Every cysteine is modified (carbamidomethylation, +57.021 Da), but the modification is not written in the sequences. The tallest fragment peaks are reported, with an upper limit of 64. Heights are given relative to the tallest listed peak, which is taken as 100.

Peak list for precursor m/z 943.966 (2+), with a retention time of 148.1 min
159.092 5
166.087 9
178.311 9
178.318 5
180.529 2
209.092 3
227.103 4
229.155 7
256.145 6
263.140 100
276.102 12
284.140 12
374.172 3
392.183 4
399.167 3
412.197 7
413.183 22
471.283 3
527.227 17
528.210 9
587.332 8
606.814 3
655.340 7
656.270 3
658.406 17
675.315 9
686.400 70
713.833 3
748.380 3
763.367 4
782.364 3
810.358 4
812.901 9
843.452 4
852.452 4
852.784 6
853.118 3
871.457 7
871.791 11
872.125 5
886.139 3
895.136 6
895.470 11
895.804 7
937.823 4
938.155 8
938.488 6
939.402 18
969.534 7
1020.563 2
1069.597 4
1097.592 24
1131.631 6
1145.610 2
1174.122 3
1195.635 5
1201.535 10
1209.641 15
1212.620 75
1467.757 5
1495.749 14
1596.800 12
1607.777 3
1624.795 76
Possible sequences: {"RPAYVVPWQDPWEPF": "99%"}
Elemental formula: C93H123N21O22; Calculated mass: 1885.9152 Da; Bond coverage: 9 of 14; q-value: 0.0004; Taxon: Homo sapiens; Neutral mass: 1885.917 Da; Order not shown by the fragments: R1-V5, P7-W8
Ions assigned: {"immonium W": 159.092, "y(1)": 166.087, "int. EP-H2O": 209.092, "int. EP": 227.103, "int. PW-CO": 256.145, "y(2)": 263.140, "int. PW": 284.140, "y(3)-H2O": 374.172, "y(3)": 392.183, "int. DPW": 399.167, "int. PWQ": 412.197, "int. PWE": 413.183, "int. PWQD": 527.227, "int. DPWE": 528.210, "b(5)": 587.332, "b(10) 2+": 606.814, "b(11) 2+": 655.340, "a(6)": 658.406, "y(5)": 675.315, "b(6)": 686.400, "b(12) 2+": 748.380, "int. PWQDPW": 810.358, "b(13) 2+": 812.901, "b(8)": 969.534, "a(9)": 1069.597, "b(9)": 1097.592, "y(9)": 1201.535, "b(10)": 1212.620, "a(12)": 1467.757, "b(12)": 1495.749, "a(13)": 1596.800, "b(13)-NH3": 1607.777, "b(13)": 1624.795}

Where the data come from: Organism: Homo sapiens. The sample: method: Orbitrap Fusion Lumos, chymotrypsin digest, EThcD. The sample was digested using chymotrypsin. Precursors were fragmented using HCD.